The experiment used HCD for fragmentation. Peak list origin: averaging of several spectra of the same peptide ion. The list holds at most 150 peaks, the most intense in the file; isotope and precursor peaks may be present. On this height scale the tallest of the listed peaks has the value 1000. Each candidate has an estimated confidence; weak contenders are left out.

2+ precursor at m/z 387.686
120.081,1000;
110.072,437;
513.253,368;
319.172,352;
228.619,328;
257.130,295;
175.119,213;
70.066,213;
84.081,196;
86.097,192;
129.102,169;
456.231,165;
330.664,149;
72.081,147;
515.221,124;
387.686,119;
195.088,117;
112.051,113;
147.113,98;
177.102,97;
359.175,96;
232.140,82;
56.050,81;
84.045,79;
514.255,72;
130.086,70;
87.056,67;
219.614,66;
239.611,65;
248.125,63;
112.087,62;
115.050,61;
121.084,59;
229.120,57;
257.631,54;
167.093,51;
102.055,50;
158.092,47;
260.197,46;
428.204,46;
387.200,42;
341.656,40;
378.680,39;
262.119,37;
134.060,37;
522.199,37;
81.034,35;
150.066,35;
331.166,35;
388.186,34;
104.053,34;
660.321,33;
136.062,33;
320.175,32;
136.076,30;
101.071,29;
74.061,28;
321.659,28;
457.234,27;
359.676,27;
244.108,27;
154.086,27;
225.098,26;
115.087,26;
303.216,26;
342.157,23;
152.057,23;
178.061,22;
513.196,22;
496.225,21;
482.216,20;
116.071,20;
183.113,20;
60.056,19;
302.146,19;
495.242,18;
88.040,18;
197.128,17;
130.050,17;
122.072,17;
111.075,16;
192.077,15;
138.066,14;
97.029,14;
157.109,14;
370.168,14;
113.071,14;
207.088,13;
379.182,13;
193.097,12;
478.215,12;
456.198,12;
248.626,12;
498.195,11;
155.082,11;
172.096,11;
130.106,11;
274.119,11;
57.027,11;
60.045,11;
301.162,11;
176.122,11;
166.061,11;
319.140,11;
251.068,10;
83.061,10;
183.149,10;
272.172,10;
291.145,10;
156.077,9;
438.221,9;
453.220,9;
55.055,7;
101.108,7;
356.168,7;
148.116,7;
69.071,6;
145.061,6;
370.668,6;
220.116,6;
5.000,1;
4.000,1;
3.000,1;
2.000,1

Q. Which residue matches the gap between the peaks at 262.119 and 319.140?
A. The step is 57.021; glycine (G) has residue mass 57.021 and matches it.

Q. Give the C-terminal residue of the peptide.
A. Arginine (R)

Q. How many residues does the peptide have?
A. The peptide is 8 residues long.

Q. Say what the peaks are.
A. 175.119 (y1 +R); 232.140 (y2 +G); 319.172 (y3 +S); 456.231 (y4 +H); 228.619 (y4^2+); 513.253 (y5 +G); 257.130 (y5^2+); 660.321 (y6 +F); 330.664 (y6^2+); 359.175 (y7^2+ +G); 115.050 (b2 +GG); 262.119 (b3 +F); 319.140 (b4 +G); 456.198 (b5 +H); 157.109 (y1-18); 158.092 (y1-17); 301.162 (y3-18); 302.146 (y3-17); 438.221 (y4-18); 219.614 (y4-18^2+); 495.242 (y5-18); 496.225 (y5-17); 248.125 (y5-18^2+); 321.659 (y6-18^2+); 244.108 (b3-18); 87.056 (a2); 291.145 (a4); 428.204 (a5); 378.680 (precursor-18^2+); 387.686 (precursor^2+); 145.061 (int SG); 167.093 (int GH-28); 195.088 (int GH); 207.088 (int HS-18); 225.098 (int HS); 342.157 (int FGH); 60.045 (imm. S); 110.072 (imm. H); 112.087 (imm. R-17); 120.081 (imm. F); 111.075 (imm. H iso1); 121.084 (imm. F iso1); 176.122 (y1 iso1); 220.116 (y4-18^2+ iso1); 229.120 (y4^2+ iso1); 248.626 (y5-18^2+ iso1); 257.631 (y5^2+ iso1); 320.175 (y3 iso1); 331.166 (y6^2+ iso1); 359.676 (y7^2+ iso1); 379.182 (precursor-18^2+ iso1); 388.186 (precursor^2+ iso1); 457.234 (y4 iso1); 514.255 (y5 iso1)

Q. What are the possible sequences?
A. GGFGHSGR [0.99]